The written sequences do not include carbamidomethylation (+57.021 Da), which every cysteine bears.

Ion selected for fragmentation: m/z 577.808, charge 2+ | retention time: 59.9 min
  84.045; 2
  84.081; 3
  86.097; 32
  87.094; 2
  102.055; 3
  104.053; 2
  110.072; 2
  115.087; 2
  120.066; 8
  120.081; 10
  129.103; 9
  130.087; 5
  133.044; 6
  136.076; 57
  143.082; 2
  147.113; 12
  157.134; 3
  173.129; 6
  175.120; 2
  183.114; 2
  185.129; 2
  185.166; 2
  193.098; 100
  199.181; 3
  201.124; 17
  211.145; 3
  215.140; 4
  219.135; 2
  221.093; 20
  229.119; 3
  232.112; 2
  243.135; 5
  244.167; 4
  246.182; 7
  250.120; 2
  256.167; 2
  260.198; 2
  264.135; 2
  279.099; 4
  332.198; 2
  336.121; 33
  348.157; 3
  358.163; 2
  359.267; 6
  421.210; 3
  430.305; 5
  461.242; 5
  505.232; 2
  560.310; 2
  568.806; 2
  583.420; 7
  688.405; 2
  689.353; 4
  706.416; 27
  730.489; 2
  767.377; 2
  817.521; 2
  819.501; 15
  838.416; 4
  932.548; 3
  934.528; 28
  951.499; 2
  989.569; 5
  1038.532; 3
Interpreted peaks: 147.113: y1 +K, 246.182: y2 +V, 359.267: y3 +L, 430.305: y4 +A, 706.416: y6 +EF, 819.501: y7 +I, 934.528: y8 +D, 221.093: b2 +GY, 336.121: b3 +D, 129.103: y1-H2O, 130.087: y1-NH3, 688.405: y6-H2O, 193.098: a2, 568.806: precursor-H2O 2+, 157.134: int(AL-CO), 185.129: int(AL), 201.124: int(DI-CO), 215.140: int(IE-CO), 229.119: int(DI), 243.135: int(IE), 279.099: int(YD), 332.198: int(FAL), 348.157: int(EFA), 358.163: int(DIE), 461.242: int(IEFA), 505.232: int(DIEF), 84.045: imm. E-H2O, 84.081: imm. K-NH3, 86.097: imm. L/I, 102.055: imm. E, 120.081: imm. F, 136.076: imm. Y
Candidate: GYDIEFALVK
Confidence: almost certain, 99%
Molecular formula: C55H83N11O16; Theoretical neutral mass: 1153.6019 Da; Matched intensity: 82%; Bonds covered: 7 of 9; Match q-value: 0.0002; Order not shown by the fragments: G1-Y2, E5-F6
Probably mixed in: YGDSFPLLIK [z=2] - 260.198: y2, 583.420: y5, 730.489: y6, 817.521: y7, 932.548: y8, 989.569: y9

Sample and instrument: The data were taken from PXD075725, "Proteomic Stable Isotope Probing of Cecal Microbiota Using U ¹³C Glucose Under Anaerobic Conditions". Sample details: organism: mouse cecal microbiota; treatment: 100% U-13C glucose labelling; medium: deoxygenated M9 medium with 0.3 g/L sodium thioglycolate; setting: anaerobic incubation. Digestion enzyme: trypsin. Acquired on Orbitrap Fusion Lumos with HCD.